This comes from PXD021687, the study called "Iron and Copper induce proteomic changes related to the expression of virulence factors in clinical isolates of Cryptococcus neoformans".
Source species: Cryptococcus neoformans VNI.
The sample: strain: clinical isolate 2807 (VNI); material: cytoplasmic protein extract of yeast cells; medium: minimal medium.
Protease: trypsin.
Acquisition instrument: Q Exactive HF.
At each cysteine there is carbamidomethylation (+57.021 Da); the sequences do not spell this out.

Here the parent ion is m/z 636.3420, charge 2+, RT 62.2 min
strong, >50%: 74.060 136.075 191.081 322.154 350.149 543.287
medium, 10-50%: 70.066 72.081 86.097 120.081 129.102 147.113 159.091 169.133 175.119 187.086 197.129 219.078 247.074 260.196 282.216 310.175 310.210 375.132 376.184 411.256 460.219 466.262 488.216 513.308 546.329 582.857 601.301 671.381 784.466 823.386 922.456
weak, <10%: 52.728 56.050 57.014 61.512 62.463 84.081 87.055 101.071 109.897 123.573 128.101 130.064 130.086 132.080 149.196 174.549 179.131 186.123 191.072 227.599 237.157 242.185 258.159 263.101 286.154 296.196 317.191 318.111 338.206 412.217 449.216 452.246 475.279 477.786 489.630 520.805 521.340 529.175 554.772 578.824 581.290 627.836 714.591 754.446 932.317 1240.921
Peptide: DMAGLLKPEAAR
Estimated confidence: 99%
Modifications: none
Molecular formula: C54H94N16O17S
Monoisotopic mass: 1270.6704 Da
Mass error: -0.7 ppm
Matched intensity: 28%
Bonds covered: 9 of 11
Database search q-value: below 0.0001
Protein match: Pyruvate carboxylase (CNAG_05907, J9VP17)
Protein positions: 768-779
Species: Cryptococcus neoformans
Residues the ladder does not order: P8-E9
Marked peaks:
| m/z | ion |
|---|---|
| 543.287 | y5 |
| 86.097 | immonium L/I |
| 488.216 | b5 |
| 375.132 | b4 |
| 671.381 | y6 |
| 247.074 | b2 |
| 175.119 | y1 |
| 784.466 | y7 |
| 70.066 | immonium P |
| 513.308 | y10++ |
| 601.301 | b6 |
| 219.078 | a2 |
| 460.219 | a5 |
| 317.191 | y3 |
| 477.786 | y9++ |
| 578.824 | y11++ |
| 318.111 | b3 |
| 84.081 | immonium K-NH3 |